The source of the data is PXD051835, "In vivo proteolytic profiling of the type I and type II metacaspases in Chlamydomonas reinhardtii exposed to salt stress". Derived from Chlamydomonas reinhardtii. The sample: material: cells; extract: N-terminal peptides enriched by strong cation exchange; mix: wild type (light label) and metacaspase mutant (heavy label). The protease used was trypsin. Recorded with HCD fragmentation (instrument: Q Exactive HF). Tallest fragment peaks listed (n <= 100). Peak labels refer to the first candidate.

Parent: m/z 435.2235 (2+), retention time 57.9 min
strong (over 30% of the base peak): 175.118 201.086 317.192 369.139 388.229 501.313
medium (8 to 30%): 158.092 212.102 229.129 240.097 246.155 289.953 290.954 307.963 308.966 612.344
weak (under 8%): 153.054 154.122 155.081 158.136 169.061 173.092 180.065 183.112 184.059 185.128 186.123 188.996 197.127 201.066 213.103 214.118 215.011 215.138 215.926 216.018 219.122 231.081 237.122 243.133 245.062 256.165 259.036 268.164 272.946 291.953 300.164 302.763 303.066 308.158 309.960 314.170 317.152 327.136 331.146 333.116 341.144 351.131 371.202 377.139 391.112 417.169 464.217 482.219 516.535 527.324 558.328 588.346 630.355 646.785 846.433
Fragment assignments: 175.118 is y1 +R | 246.155 is y2 +A | 317.192 is y3 +A | 388.229 is y4 +A | 501.313 is y5 +L | 630.355 is y6 +E | 169.061 is b2 +[Gln->pyro-Glu]-QG | 240.097 is b3 +A | 369.139 is b4 +E | 482.219 is b5 +L | 158.092 is y1-NH3 | 229.129 is y2-NH3 | 300.164 is y3-NH3 | 371.202 is y4-NH3 | 612.344 is y6-H2O | 351.131 is b4-H2O | 464.217 is b5-H2O | 212.102 is a3 | 341.144 is a4 | 173.092 is AE-CO internal | 185.128 is LA internal | 201.086 is AE internal | 214.118 is AAA internal | 215.138 is EL-CO internal | 243.133 is EL internal | 256.165 is LAA internal | 314.170 is AEL internal | 213.103 is a3 M+1
Top hit: [Gln->pyro-Glu]-QGAELAAAR (99%)
Mods: cyclisation to pyroglutamate on the N-terminus | Molecular formula: C36H60N12O13 | Monoisotopic mass: 868.4403 Da | Error: -9.0 ppm | Share of listed intensity explained: 72% | Bond coverage: 7 of 8 | Residues whose order the peaks leave open: Q1-G2